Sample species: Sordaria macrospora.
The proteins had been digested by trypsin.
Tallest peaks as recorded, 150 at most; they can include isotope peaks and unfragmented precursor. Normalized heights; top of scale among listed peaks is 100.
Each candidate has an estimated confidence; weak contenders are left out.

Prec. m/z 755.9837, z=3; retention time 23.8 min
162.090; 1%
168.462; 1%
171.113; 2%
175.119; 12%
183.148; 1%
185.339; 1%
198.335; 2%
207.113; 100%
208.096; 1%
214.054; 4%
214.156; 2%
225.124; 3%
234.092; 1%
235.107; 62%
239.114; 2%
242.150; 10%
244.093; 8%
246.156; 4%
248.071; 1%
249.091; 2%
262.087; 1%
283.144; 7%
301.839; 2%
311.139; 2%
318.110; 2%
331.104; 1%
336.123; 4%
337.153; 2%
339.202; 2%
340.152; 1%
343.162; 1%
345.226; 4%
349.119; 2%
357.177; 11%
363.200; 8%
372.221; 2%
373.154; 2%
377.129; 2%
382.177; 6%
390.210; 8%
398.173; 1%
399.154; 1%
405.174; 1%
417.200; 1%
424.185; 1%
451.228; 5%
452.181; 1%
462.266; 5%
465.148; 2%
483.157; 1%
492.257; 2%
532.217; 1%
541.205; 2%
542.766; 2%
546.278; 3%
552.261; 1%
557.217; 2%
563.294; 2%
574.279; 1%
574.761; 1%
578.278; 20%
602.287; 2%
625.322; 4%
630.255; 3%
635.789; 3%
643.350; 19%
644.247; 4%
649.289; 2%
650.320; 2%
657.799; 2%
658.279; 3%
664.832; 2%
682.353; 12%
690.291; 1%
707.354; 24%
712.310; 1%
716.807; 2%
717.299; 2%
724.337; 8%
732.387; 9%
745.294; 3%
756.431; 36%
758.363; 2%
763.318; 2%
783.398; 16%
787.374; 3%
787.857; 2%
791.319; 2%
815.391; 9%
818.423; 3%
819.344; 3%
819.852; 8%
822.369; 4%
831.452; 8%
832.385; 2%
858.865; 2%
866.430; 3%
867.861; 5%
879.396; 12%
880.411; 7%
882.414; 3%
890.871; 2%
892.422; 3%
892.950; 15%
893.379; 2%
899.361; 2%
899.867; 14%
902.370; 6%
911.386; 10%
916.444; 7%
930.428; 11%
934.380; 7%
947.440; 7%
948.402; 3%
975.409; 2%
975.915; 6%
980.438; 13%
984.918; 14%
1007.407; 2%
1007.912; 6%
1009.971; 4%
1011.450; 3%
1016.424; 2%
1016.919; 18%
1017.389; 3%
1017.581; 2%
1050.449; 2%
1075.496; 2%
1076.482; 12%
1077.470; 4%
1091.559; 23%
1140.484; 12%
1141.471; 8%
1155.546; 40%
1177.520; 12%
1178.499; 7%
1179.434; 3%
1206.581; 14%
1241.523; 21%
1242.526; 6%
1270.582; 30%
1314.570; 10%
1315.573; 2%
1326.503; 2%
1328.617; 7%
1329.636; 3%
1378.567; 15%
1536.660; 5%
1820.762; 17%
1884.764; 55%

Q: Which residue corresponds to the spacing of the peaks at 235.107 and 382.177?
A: A difference of 147.070 is observed; it matches phenylalanine (F), residue mass 147.068.

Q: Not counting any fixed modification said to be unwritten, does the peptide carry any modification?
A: Yes, list carbamidomethylation on C5, carbamidomethylation on C11 and oxidation on M18.

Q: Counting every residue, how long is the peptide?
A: 21 residues.

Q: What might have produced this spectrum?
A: AYFSC[+57.0215]TSAHTC[+57.0215]TGDGSAM[+15.9949]VAR
P(correct): 0.99

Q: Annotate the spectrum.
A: y1 at 175.119, y2 at 246.156, y3 at 345.226, y4 at 492.257, y5 at 563.294, y6 at 650.320, y7 at 707.354, y8 at 822.369, y9 at 879.396, y10 at 980.438, y11 at 1140.484, y12 at 1241.523, y13 at 1378.567, y15 at 1536.660, y16++ at 819.344, y17++ at 899.361, y18 at 1884.764, y19++ at 1016.424, b2 at 235.107, b3 at 382.177, y5-NH3 at 546.278, y7-CH4SO at 643.350, y10-CH4SO at 916.444, y11-CH4SO at 1076.482, y12-CH4SO at 1177.520, y14-NH3++ at 716.807, y17-NH3++ at 890.871, y18-CH4SO at 1820.762, y18-NH3++ at 934.380, y19-NH3++ at 1007.912, b9-H2O at 1007.407, a2 at 207.113, internal SC[+57.0215]T-H2O at 331.104, internal SC[+57.0215]T at 349.119, internal YFS at 398.173, y12 iso1 at 1242.526